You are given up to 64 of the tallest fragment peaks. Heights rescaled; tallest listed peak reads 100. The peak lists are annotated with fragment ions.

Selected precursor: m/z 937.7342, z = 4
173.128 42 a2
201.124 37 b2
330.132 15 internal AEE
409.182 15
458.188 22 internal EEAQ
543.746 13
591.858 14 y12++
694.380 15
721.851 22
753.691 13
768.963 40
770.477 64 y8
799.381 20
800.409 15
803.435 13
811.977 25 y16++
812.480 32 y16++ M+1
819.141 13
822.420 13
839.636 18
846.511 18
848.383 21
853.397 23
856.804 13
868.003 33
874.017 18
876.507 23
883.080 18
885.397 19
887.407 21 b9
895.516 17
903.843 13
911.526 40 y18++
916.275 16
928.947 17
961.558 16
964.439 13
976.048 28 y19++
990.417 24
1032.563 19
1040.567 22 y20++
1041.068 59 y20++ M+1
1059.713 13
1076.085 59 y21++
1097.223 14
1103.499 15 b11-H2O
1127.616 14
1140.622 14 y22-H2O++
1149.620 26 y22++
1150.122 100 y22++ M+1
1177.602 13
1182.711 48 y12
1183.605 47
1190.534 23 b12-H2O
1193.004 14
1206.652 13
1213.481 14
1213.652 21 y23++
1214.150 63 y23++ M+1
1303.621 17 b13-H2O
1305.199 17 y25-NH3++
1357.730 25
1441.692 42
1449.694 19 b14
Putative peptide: VTPSASDQTFSSIQFAEEAQSPQKPTTLPALLTAGK with an M+1 precursor, probability 0.90
Matched intensity: 53%
Bonds covered: 11 of 35
Organism: Toxoplasma gondii
Order not shown by the fragments: V1-T2, P3-T9, F10-I13, A19-Q20, S21-K24, P25-L28, P29-K36

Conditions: Organism of origin: Toxoplasma gondii ME49. Conditions of this sample: extract: streptavidin enrichment of biotinylated proteins, in-gel tryptic digest. The proteins were cleaved with trypsin.